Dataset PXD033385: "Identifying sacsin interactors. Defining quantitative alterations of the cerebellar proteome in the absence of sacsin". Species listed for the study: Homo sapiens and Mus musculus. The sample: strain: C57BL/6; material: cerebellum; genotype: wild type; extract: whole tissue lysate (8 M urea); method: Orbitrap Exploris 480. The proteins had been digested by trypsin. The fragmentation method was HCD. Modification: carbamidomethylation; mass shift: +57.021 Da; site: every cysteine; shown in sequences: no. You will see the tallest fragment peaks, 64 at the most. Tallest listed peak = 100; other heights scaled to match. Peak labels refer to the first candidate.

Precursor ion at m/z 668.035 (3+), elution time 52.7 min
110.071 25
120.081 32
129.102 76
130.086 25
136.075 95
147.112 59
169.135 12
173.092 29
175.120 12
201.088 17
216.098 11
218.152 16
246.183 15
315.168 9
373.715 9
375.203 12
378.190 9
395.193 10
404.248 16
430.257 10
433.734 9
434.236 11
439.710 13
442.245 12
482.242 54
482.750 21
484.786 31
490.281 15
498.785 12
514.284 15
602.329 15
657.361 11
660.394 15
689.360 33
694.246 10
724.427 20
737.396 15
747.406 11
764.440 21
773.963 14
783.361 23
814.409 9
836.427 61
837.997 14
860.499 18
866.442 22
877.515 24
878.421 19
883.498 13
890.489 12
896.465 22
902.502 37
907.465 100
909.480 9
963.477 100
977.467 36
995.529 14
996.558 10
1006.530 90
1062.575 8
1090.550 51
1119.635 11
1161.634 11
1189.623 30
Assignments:
mz,ion
175.12,y1
375.20,y3
602.33,y5
689.36,y6
836.43,y7
907.47,y8
1006.53,y9
1119.64,y10
883.50,b8
442.25,b8 2+
996.56,b9
498.79,b9 2+
657.36,b12 2+
866.44,b8-NH3
433.73,b8-NH3 2+
490.28,b9-NH3 2+
315.17,internal SNL
120.08,immonium F
Best hit: KINKPGNMIVAFSNLAER (probable)
Intensity explained: 30%
Bond coverage: 8 of 17
Protein's organism: Mus musculus
Measured neutral mass: 2001.083 Da
Order not fixed by the main ion series: K1-M8, N14-L15, A16-E17